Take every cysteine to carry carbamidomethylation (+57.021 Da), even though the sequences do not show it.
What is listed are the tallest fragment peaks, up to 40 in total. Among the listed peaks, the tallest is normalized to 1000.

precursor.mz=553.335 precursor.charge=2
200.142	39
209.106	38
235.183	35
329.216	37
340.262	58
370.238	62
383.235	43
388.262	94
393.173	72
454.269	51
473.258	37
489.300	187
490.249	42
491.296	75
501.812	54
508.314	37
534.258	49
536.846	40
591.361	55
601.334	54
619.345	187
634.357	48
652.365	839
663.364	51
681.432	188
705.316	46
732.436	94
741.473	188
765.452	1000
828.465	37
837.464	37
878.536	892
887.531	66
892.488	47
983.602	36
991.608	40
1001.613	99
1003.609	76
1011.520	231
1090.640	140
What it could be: {"NLLIYTQIK": 0.99}
Share of listed intensity explained: 60% | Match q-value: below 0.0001 | Residues whose order the peaks leave open: Q7-K9
Labelled peaks:
200.142: a2
340.262: int. LLI
383.235: y6²⁺
388.262: y3
489.300: y4
634.357: y5-H2O
652.365: y5
765.452: y6
828.465: b7-H2O
878.536: y7
991.608: y8

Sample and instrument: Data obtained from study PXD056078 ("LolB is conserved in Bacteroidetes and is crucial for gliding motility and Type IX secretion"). The sample was sourced from Flavobacterium johnsoniae. enzyme=trypsin. Measurements were performed with timsTOF Pro as the instrument.